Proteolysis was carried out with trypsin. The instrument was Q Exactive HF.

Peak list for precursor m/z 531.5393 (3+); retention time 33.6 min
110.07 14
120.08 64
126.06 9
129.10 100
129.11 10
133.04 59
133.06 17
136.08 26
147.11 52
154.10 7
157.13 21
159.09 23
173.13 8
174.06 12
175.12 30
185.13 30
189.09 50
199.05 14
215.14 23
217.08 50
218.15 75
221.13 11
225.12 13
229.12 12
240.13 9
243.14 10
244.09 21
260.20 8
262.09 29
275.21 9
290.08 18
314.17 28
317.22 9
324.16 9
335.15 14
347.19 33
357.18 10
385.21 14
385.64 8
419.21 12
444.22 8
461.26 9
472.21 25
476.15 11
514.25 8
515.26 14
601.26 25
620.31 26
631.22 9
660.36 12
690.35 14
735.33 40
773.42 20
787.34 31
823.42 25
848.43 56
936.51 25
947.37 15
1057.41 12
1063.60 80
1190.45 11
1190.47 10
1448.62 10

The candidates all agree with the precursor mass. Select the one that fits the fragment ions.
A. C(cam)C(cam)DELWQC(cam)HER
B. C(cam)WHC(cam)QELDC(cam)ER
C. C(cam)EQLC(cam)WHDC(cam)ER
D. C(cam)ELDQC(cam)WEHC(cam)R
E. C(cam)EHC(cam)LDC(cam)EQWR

Answer: D
Number of matched b and y ions: 2 for A, 1 for B, 2 for C, 8 for D and 2 for E.

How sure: 99%
Peaks accounted for:
110.07  imm. H
129.11  imm. R
133.04  a1
159.09  imm. W
175.12  y1
262.09  a2
290.08  b2
335.15  y2
357.18  int. LDQ
472.21  y3
601.26  y4
787.34  y5
947.37  y6
1057.41  y7-H2O
1190.45  y8